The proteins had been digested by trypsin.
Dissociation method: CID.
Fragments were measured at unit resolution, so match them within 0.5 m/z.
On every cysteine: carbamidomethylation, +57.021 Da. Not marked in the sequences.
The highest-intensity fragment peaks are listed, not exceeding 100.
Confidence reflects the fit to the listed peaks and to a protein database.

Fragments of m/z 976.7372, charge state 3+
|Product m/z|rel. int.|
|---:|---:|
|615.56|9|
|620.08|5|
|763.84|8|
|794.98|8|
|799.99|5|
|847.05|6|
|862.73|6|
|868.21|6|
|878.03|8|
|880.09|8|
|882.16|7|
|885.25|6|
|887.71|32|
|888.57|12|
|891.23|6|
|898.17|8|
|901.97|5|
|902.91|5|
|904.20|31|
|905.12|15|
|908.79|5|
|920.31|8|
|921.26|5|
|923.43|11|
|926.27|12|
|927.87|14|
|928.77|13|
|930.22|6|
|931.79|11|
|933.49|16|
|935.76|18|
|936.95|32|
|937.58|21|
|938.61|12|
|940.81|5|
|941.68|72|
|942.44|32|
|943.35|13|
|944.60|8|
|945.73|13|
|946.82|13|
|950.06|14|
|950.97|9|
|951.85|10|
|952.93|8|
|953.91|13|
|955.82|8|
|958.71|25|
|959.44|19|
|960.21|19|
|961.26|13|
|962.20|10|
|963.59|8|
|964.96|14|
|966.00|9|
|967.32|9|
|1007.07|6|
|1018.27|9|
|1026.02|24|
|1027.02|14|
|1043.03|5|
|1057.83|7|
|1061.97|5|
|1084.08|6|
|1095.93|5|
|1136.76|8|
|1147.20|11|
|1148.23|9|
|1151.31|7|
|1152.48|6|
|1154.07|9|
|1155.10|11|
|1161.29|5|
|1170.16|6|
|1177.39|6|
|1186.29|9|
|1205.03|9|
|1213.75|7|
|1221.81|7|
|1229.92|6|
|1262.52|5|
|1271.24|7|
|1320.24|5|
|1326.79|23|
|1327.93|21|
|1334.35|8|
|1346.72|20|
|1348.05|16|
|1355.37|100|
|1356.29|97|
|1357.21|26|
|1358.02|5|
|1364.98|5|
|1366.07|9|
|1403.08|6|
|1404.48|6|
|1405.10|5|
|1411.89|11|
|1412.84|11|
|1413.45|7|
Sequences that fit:
* NEELAANYLLDHM(+15.99)DEFENEDDEGLS (95%)
Monoisotopic mass: 2927.1927 Da | Mass error: -1.0 ppm
Fragment annotation: 1355.37 [b(23) 2+], 887.71 [b(15) 2+], 1026.02 [b(17) 2+], 1346.72 [b(23)-H2O 2+], 1205.03 [b(20) 2+], 955.82 [y(16) 2+], 1262.52 [b(21) 2+]